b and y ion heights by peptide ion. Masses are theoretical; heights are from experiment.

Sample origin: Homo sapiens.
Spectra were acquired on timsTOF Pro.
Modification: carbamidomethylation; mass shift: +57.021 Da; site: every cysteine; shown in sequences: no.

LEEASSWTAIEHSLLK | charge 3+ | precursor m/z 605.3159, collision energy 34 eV
m/z 243.134 (I 0.773) <b2>
m/z 460.313 (I 0.680) <y4>
m/z 597.372 (I 0.812) <y5>
m/z 599.335 (I 0.891) <y10 2+>
m/z 686.367 (I 0.586) <y12 2+>
m/z 721.333 (I 0.484) <b13 2+>
m/z 721.886 (I 0.953) <y13 2+>
m/z 726.414 (I 0.312) <y6>
m/z 786.407 (I 0.391) <y14 2+>
m/z 839.499 (I 1.000) <y7>
m/z 910.536 (I 0.398) <y8>
m/z 1011.583 (I 0.266) <y9>
m/z 1197.663 (I 0.492) <y10>
m/z 1554.743 (I 0.414) <b14>

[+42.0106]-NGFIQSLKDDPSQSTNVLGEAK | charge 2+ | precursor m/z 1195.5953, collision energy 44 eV
m/z 347.193 (I 0.711) <y3>
m/z 517.298 (I 0.365) <y5>
m/z 602.293 (I 0.442) <b5>
m/z 616.366 (I 0.615) <y6>
m/z 730.409 (I 0.894) <y7>
m/z 831.457 (I 0.586) <y8>
m/z 918.489 (I 0.461) <y9>
m/z 1045.531 (I 0.615) <b9>
m/z 1046.548 (I 0.423) <y10>
m/z 1160.558 (I 1.000) <b10>
m/z 1230.632 (I 0.250) <y12>
m/z 1460.686 (I 0.596) <y14>

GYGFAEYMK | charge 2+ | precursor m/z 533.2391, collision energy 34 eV
m/z 278.114 (I 0.379) <b3>
m/z 278.153 (I 0.613) <y2>
m/z 441.217 (I 0.476) <y3>
m/z 570.259 (I 0.508) <y4>
m/z 641.296 (I 0.524) <y5>
m/z 788.365 (I 0.814) <y6>
m/z 845.386 (I 1.000) <y7>

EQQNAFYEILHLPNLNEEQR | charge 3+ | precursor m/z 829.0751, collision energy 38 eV
m/z 258.108 (I 0.210) <b2>
m/z 303.178 (I 0.100) <y2>
m/z 386.167 (I 0.176) <b3>
m/z 432.220 (I 0.230) <y3>
m/z 500.210 (I 0.183) <b4>
m/z 500.246 (I 0.184) <y8 2+>
m/z 556.788 (I 0.134) <y9 2+>
m/z 561.263 (I 0.112) <y4>
m/z 571.247 (I 0.133) <b5>
m/z 625.318 (I 0.358) <y10 2+>
m/z 675.306 (I 0.080) <y5>
m/z 681.860 (I 0.123) <y11 2+>
m/z 687.328 (I 0.130) <b11 2+>
m/z 718.315 (I 0.108) <b6>
m/z 738.402 (I 0.094) <y12 2+>
m/z 743.870 (I 0.177) <b12 2+>
m/z 788.390 (I 0.090) <y6>
m/z 802.923 (I 0.230) <y13 2+>
m/z 849.418 (I 0.089) <b14 2+>
m/z 881.379 (I 0.044) <b7>
m/z 884.455 (I 0.508) <y14 2+>
m/z 902.433 (I 0.068) <y7>
m/z 905.960 (I 0.100) <b15 2+>
m/z 957.989 (I 0.637) <y15 2+>
m/z 962.981 (I 0.098) <b16 2+>
m/z 993.508 (I 0.550) <y16 2+>
m/z 999.485 (I 1.000) <y8>
m/z 1010.421 (I 0.087) <b8>
m/z 1050.529 (I 0.529) <y17 2+>
m/z 1092.024 (I 0.075) <b18 2+>
m/z 1112.569 (I 0.121) <y9>
m/z 1114.558 (I 0.242) <y18 2+>
m/z 1236.589 (I 0.022) <b10>
m/z 1249.628 (I 0.063) <y10>
m/z 1362.712 (I 0.097) <y11>
m/z 1486.733 (I 0.057) <b12>

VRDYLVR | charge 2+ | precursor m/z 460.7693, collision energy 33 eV
m/z 274.187 (I 0.562) <y2>
m/z 371.204 (I 0.775) <b3>
m/z 387.271 (I 0.569) <y3>
m/z 534.267 (I 0.969) <b4>
m/z 550.335 (I 0.406) <y4>
m/z 647.351 (I 0.581) <b5>
m/z 665.362 (I 1.000) <y5>
m/z 746.420 (I 0.619) <b6>
m/z 821.463 (I 0.481) <y6>

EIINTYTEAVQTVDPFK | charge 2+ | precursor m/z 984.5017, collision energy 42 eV
m/z 356.218 (I 1.000) <b3>
m/z 391.234 (I 0.339) <y3>
m/z 470.261 (I 0.465) <b4>
m/z 506.261 (I 0.756) <y4>
m/z 571.309 (I 0.795) <b5>
m/z 605.329 (I 0.890) <y5>
m/z 706.377 (I 0.339) <y6>
m/z 734.372 (I 0.669) <b6>
m/z 834.436 (I 0.472) <y7>
m/z 835.420 (I 0.630) <b7>
m/z 933.504 (I 0.599) <y8>
m/z 964.462 (I 0.268) <b8>
m/z 1004.541 (I 0.409) <y9>
m/z 1133.584 (I 0.331) <y10>
m/z 1134.568 (I 0.748) <b10>
m/z 1234.631 (I 0.465) <y11>
m/z 1397.695 (I 0.874) <y12>
m/z 1612.785 (I 0.354) <y14>

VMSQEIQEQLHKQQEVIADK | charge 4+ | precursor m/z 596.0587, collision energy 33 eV
m/z 262.140 (I 1.000) <y2>
m/z 318.148 (I 0.467) <b3>
m/z 333.177 (I 0.707) <y3>
m/z 446.261 (I 0.761) <y4>
m/z 545.329 (I 0.891) <y5>
m/z 688.333 (I 0.815) <b6>
m/z 847.447 (I 0.946) <y14 2+>
m/z 903.989 (I 0.598) <y15 2+>
m/z 930.489 (I 0.717) <y8>
m/z 1032.540 (I 0.848) <y17 2+>
m/z 1058.584 (I 0.576) <y9>

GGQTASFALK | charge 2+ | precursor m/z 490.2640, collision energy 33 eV
m/z 260.197 (I 0.721) <y2>
m/z 331.234 (I 1.000) <y3>
m/z 478.302 (I 0.508) <y4>
m/z 565.334 (I 0.869) <y5>
m/z 636.372 (I 0.279) <y6>
m/z 737.419 (I 0.779) <y7>

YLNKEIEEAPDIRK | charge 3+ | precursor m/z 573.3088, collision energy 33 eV
m/z 277.155 (I 0.318) <b2>
m/z 350.211 (I 0.082) <y6 2+>
m/z 416.298 (I 0.311) <y3>
m/z 519.293 (I 0.322) <b4>
m/z 531.325 (I 0.268) <y4>
m/z 628.378 (I 1.000) <y5>
m/z 648.335 (I 0.232) <b5>
m/z 664.364 (I 0.411) <y11 2+>
m/z 699.415 (I 0.279) <y6>
m/z 721.386 (I 0.436) <y12 2+>
m/z 761.419 (I 0.250) <b6>
m/z 828.457 (I 0.164) <y7>
m/z 890.462 (I 0.346) <b7>
m/z 957.500 (I 0.307) <y8>